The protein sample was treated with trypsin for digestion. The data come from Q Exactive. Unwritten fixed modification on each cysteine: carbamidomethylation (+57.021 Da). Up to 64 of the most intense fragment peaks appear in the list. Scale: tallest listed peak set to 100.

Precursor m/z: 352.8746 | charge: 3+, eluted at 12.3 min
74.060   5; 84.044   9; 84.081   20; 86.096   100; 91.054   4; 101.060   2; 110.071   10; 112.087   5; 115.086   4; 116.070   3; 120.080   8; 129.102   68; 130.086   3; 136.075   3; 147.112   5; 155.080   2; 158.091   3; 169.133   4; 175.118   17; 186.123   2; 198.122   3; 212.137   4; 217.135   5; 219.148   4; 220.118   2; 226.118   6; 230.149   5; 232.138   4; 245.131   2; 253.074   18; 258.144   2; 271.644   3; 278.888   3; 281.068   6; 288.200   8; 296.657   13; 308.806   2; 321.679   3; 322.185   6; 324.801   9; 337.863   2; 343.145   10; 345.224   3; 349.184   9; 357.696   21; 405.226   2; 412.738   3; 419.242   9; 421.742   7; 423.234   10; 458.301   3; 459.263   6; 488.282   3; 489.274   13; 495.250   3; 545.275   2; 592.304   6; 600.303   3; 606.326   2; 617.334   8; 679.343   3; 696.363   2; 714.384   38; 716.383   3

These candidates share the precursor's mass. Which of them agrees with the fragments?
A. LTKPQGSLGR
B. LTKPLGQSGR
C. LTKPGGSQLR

A, sequence LTKPQGSLGR. How many b and y ions match? 8 for A, 6 for B and 6 for C.

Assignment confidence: 0.99
Peak labels:
- imm L/I, 86.096
- y7, 714.384
- y7^2, 357.696
- imm K-NH3, 84.081
- y1, 175.118
- y5, 489.274
- imm Q-NH3, 84.044
- y7-NH3^2, 349.184
- y6, 617.334
- y8^2, 421.742
- internal-PQ, 226.118
- internal-TK, 230.149
- imm R-NH3, 112.087
- imm T, 74.060
- internal-TK-H2O, 212.137
- y2, 232.138
- internal-PQ-CO, 198.122
- y1-NH3, 158.091
- y3, 345.224
- y6-NH3, 600.303
- y8-H2O^2, 412.738
- internal-GSL, 258.144